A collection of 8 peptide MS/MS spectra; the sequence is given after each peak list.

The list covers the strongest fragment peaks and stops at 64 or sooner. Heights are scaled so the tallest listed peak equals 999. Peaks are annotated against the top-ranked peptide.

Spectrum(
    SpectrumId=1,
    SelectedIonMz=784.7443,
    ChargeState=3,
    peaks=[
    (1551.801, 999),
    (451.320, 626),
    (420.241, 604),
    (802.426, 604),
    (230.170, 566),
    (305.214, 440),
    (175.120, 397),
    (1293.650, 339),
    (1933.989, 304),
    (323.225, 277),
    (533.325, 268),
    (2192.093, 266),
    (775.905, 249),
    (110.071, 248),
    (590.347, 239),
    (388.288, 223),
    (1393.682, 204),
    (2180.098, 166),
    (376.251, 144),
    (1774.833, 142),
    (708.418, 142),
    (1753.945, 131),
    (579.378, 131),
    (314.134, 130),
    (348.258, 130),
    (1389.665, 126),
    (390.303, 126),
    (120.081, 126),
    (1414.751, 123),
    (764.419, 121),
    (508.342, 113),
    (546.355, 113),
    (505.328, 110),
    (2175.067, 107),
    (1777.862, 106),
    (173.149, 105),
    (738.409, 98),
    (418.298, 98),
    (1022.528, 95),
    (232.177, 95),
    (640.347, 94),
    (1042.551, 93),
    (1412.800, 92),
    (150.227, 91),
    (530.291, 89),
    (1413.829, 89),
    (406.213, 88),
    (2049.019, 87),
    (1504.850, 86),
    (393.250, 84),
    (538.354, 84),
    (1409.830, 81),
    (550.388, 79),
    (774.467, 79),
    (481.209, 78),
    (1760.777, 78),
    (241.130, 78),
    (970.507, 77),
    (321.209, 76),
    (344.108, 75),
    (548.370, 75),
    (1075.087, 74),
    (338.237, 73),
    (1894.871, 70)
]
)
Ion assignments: 451.320 y1 | 579.378 y2 | 708.418 y3 | 970.507 y5 | 1293.650 y8 | 775.905 y10^2 | 420.241 b1 | 533.325 b2 | 590.347 b3 | 802.426 b5 | 530.291 b7^2 | 1042.551 b7-NH3 | 505.328 a2 | 314.134 internal PDT | 305.214 tag ion
Top hit: [+304.2071]-DLGPDTRPPEC[+45.9877]IEQK[+304.2071]
Posterior probability: 90%

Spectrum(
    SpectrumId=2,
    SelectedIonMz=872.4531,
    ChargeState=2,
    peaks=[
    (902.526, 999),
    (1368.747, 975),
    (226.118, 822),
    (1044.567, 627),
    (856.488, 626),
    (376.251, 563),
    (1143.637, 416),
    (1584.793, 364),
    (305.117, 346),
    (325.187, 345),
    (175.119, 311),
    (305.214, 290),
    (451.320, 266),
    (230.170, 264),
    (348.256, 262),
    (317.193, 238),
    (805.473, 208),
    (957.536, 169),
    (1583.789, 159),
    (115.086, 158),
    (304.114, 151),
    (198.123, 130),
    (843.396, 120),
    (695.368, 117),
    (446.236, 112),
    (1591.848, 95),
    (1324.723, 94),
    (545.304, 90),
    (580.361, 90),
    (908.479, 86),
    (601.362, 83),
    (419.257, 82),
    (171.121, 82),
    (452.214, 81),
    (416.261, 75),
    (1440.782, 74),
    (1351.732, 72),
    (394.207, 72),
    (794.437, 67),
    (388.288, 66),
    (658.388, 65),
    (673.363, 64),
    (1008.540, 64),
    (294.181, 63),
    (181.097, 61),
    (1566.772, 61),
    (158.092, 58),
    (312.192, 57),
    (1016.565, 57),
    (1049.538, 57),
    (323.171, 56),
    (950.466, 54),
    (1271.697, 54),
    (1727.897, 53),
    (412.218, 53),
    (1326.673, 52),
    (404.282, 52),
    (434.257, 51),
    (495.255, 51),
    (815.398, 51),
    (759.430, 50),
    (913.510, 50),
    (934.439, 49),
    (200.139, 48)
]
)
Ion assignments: 175.119 y1 | 416.261 y3 | 545.304 y4 | 673.363 y5 | 950.466 y7 | 1049.538 y8 | 419.257 b1 | 695.368 b3 | 794.437 b4 | 908.479 b5 | 158.092 y1-NH3 | 305.214 tag ion
Top hit: [TMTpro]-NFEVNYQELQR
Posterior probability: 90%
PTMs: a TMTpro tag on the N-terminus | Chemical formula: C71[13C]7H119N19[15N]2O24 | Theoretical neutral mass: 1742.8912 Da | Intensity explained: 12%

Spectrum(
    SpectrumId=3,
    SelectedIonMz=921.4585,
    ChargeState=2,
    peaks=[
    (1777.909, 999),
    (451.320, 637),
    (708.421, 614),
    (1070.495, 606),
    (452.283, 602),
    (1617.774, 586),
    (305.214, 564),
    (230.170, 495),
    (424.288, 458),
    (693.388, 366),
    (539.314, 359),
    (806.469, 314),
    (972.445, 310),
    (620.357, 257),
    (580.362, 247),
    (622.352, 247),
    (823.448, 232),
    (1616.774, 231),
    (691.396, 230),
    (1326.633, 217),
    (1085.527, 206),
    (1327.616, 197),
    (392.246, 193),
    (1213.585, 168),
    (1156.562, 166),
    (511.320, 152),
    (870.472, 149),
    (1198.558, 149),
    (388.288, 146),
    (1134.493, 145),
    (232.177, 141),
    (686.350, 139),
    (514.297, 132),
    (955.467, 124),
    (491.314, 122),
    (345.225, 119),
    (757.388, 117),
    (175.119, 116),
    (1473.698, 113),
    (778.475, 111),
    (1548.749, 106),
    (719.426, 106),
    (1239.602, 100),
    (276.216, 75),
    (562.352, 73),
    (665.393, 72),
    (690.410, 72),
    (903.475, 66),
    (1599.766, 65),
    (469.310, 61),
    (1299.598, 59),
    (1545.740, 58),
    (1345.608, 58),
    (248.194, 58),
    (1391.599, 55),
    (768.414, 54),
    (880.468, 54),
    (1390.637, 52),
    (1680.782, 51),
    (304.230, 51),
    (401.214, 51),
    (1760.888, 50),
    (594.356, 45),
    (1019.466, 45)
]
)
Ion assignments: 451.320 y1 | 580.362 y2 | 708.421 y3 | 823.448 y4 | 972.445 y5 | 1085.527 y6 | 1156.562 y7 | 1390.637 y9 | 452.283 b1 | 539.314 b2 | 686.350 b3 | 757.388 b4 | 870.472 b5 | 1019.466 b6 | 1134.493 b7 | 1391.599 b9 | 562.352 y2-H2O | 690.410 y3-H2O | 691.396 y3-NH3 | 1239.602 y8-CH4SO | 1326.633 y9-CH4SO | 622.352 b3-CH4SO | 693.388 b4-CH4SO | 806.469 b5-CH4SO | 955.467 b6-CH4SO | 1070.495 b7-CH4SO | 1198.558 b8-CH4SO | 424.288 a1 | 511.320 a2 | 305.214 tag ion
Top hit: [+304.2071]-FSM[+15.9949]ALC[+45.9877]DQEK[+304.2071]
Posterior probability: 90%

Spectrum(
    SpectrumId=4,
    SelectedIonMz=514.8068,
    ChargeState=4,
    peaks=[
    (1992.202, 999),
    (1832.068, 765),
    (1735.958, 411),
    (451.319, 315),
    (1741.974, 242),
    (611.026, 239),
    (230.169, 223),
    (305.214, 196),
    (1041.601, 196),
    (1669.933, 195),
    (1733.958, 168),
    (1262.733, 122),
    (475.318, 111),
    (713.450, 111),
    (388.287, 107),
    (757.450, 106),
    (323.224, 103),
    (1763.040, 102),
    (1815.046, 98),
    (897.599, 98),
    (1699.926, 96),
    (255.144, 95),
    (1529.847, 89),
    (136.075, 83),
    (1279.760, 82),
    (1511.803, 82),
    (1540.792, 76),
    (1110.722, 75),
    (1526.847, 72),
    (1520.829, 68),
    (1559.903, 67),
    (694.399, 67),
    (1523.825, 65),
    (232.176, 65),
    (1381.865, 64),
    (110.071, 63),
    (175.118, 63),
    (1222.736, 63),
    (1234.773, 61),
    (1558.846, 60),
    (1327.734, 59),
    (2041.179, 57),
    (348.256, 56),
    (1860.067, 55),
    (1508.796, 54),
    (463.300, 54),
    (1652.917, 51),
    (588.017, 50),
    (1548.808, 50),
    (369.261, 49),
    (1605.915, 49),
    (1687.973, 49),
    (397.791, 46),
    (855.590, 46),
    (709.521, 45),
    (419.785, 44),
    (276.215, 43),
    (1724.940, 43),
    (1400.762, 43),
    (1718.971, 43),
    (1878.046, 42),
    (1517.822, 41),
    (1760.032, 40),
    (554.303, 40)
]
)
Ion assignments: 451.319 y1 | 713.450 y3 | 369.261 b1^2 | 419.785 b2^2 | 463.300 b3^2 | 1279.760 b6-CH4SO | 709.521 a1 | 897.599 a3 | 136.075 Imm-Y | 305.214 tag ion
Top hit: [TMTpro]-K[TMTpro]TSM[Oxidation]RDVYK[TMTpro]
Posterior probability: 90%
PTMs: a TMTpro tag on the N-terminus, a TMTpro tag on K1, oxidation on M4 and a TMTpro tag on K9 | Chemical formula: C72[13C]21H157N17[15N]6O25S | Theoretical neutral mass: 2055.1968 Da | Intensity explained: 14%

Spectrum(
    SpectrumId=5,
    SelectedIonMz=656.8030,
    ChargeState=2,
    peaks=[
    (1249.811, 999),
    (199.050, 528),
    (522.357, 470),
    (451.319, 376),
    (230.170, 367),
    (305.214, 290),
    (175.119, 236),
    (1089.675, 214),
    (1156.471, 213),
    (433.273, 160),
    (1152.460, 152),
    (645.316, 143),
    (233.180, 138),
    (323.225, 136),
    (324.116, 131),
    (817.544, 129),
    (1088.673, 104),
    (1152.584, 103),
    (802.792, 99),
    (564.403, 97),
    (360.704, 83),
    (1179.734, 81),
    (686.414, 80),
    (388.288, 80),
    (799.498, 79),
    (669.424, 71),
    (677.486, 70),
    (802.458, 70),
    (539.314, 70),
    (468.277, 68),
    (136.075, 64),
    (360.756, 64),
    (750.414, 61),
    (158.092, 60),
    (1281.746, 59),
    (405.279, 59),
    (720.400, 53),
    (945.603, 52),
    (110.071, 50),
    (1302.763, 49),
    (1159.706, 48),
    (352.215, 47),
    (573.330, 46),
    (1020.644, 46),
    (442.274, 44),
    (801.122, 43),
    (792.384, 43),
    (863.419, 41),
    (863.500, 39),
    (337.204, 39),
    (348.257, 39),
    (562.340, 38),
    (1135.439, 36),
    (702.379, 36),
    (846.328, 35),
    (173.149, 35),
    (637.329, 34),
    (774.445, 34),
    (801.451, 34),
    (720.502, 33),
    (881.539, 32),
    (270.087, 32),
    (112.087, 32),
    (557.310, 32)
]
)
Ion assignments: 175.119 y1 | 324.116 y2 | 468.277 b1 | 539.314 b2 | 702.379 b3 | 158.092 y1-NH3 | 112.087 Imm-R-NH3 | 136.075 Imm-Y | 305.214 tag ion
Top hit: [+304.2071]-YAYTGEC[+45.9877]R
Posterior probability: 90%

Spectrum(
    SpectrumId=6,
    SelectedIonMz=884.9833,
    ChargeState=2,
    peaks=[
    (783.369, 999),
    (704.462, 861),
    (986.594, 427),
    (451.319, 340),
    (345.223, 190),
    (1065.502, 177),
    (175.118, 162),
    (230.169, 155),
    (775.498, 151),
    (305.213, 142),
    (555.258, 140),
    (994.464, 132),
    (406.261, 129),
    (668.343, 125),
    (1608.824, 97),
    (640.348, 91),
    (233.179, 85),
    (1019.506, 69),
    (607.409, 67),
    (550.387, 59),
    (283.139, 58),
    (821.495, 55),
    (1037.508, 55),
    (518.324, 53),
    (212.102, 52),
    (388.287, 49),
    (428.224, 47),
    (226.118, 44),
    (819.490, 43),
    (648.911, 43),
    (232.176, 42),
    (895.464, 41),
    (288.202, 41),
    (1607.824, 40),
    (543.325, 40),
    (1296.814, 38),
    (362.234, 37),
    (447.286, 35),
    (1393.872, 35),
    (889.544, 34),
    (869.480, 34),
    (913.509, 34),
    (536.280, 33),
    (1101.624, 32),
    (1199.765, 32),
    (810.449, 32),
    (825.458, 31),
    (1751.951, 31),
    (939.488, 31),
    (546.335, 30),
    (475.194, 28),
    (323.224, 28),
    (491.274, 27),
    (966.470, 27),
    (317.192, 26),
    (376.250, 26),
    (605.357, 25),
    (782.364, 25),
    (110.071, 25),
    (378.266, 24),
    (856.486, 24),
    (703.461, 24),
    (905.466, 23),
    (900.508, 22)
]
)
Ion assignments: 451.319 y1 | 550.387 y2 | 607.409 y3 | 704.462 y4 | 775.498 y5 | 889.544 y6 | 986.594 y7 | 1101.624 y8 | 406.261 b1 | 555.258 b2 | 668.343 b3 | 783.369 b4 | 994.464 b6 | 1065.502 b7 | 378.266 a1 | 640.348 a3 | 966.470 a6 | 1037.508 a7 | 212.102 internal PN | 226.118 internal APG | 283.139 internal PNA | 536.280 internal PNAPGV | 305.213 tag ion
Top hit: [+304.2071]-TC[+45.9877]LDPNAPGVK[+304.2071]
Posterior probability: 90%

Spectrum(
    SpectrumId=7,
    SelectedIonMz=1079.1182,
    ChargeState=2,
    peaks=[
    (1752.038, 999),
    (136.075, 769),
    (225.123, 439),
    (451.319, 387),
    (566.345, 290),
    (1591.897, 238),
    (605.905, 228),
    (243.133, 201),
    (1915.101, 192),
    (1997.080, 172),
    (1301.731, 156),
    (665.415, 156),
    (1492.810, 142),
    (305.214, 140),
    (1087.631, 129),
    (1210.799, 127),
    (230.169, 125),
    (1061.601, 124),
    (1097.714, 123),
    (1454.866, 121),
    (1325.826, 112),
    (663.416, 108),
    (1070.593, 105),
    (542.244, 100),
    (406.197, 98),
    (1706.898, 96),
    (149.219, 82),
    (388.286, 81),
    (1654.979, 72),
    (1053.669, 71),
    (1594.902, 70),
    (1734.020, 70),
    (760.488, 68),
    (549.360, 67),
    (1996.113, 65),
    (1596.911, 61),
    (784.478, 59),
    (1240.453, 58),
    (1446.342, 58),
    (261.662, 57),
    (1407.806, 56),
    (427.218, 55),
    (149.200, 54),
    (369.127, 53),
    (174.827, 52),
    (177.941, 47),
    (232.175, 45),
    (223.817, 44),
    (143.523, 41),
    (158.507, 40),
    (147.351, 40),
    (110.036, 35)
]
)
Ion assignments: 451.319 y1 | 566.345 y2 | 665.415 y3 | 1097.714 y4 | 1210.799 y5 | 1325.826 y6 | 663.416 y6^2 | 1454.866 y7 | 784.478 y8^2 | 1654.979 y9 | 1752.038 y10 | 1915.101 y11 | 243.133 b2 | 406.197 b3 | 1492.810 b10 | 1591.897 b11 | 1706.898 b12 | 1734.020 y10-H2O | 225.123 b2-H2O | 1070.593 precursor-NH3^2 | 427.218 internal PSLE | 542.244 internal PSLED | 760.488 internal DLK[TMTpro]V | 136.075 Imm-Y | 305.214 tag ion
Top hit: [Acetyl]-SLYPSLEDLK[TMTpro]VDK[TMTpro]
Posterior probability: 99%
PTMs: acetylation on the N-terminus, a TMTpro tag on K10 and a TMTpro tag on K13 | Chemical formula: C86[13C]14H163N17[15N]4O30 | Theoretical neutral mass: 2156.2226 Da | Intensity explained: 71%

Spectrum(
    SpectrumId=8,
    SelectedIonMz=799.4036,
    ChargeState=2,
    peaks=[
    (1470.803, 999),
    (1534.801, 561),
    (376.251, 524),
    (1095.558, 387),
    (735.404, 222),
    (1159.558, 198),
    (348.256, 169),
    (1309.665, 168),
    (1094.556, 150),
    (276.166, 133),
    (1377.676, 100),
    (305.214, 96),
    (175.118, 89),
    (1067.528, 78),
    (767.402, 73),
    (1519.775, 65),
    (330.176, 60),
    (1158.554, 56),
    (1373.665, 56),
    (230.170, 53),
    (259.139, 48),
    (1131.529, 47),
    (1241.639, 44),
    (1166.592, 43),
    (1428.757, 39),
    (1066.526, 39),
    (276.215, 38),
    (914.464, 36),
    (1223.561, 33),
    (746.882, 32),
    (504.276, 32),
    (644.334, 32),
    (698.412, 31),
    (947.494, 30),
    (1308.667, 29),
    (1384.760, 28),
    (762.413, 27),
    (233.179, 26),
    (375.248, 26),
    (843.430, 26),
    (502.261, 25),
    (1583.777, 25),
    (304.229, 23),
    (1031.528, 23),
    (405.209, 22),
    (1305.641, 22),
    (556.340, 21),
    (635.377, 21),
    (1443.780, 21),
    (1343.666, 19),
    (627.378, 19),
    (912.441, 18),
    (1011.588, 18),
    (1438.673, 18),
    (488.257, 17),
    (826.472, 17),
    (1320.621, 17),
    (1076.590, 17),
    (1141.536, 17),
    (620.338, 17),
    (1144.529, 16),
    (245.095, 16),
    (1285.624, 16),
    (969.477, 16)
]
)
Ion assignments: 175.118 y1 | 276.166 y2 | 405.209 y3 | 504.276 y4 | 376.251 b1 | 620.338 b3 | 762.413 b5 | 947.494 b7 | 259.139 y2-NH3 | 644.334 y6-CH4SO | 843.430 y8-CH4SO | 914.464 y9-CH4SO | 1158.554 y11-CH4SO | 556.340 b3-CH4SO | 627.378 b4-CH4SO | 698.412 b5-CH4SO | 826.472 b6-CH4SO | 348.256 a1 | 767.402 precursor-CH4SO^2 | 305.214 tag ion
Top hit: [TMTpro]-APM[Oxidation]AAQGM[Oxidation]VETR
Posterior probability: 99%
PTMs: a TMTpro tag on the N-terminus, oxidation on M3 and oxidation on M8 | Chemical formula: C59[13C]7H113N17[15N]2O22S2 | Theoretical neutral mass: 1596.7925 Da | Intensity explained: 28%

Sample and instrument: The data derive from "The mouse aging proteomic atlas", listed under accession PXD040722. Derived from Mus musculus. Proteolysis: trypsin. Note that the instrument was Orbitrap Fusion Lumos.